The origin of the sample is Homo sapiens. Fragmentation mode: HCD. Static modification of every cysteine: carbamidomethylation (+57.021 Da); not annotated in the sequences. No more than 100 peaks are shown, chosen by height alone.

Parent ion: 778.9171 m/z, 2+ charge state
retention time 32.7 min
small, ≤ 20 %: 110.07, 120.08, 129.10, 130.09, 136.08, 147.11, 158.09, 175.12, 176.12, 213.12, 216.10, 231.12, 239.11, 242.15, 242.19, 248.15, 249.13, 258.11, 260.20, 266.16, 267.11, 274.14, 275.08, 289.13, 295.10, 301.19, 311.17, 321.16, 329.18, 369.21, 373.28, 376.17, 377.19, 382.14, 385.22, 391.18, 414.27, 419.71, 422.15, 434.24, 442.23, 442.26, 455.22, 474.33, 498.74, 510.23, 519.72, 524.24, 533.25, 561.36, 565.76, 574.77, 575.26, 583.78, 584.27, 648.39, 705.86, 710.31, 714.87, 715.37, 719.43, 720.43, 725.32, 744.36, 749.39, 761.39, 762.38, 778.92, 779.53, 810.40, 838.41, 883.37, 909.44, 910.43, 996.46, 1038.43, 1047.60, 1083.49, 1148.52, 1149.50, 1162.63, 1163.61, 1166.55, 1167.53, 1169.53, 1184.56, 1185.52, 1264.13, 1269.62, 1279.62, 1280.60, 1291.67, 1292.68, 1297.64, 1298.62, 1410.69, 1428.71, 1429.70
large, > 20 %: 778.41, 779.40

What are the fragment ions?
147.11,y1 +K
260.20,y2 +I
373.28,y3 +I
474.33,y4 +T
561.36,y5 +S
648.39,y6 +S
719.43,y7 +A
1047.60,y10 +TNL
1162.63,y11 +D
1291.67,y12 +E
714.87,y13 2+ +H
266.16,b2 +KH
510.23,b4 +ED
725.32,b6 +TN
838.41,b7 +L
419.71,b7 2+
909.44,b8 +A
455.22,b8 2+
996.46,b9 +S
498.74,b9 2+
1083.49,b10 +S
1184.56,b11 +T
1297.64,b12 +I
705.86,b13 2+ +I
129.10,y1-H2O
130.09,y1-NH3
242.19,y2-H2O
248.15,b2-H2O
249.13,b2-NH3
377.19,b3-H2O
533.25,b10-H2O 2+
1166.55,b11-H2O
1167.53,b11-NH3
583.78,b11-H2O 2+
1279.62,b12-H2O
1280.60,b12-NH3
810.40,a7
778.92,precursor 2+
216.10,int(TN)
239.11,int(HE-CO)
267.11,int(HE)
311.17,int(TNL-H2O)
329.18,int(TNL)
382.14,int(HED)
110.07,imm. H
584.27,b11-H2O 2+ M+1
715.37,y13 2+ M+1
720.43,y7 M+1
1292.68,y12 M+1

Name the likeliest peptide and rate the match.
KHEDTNLASSTIIK
P(correct): 99%

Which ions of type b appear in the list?
b2, b4, b6, b7, b8, b9, b10, b11, b12 and b13.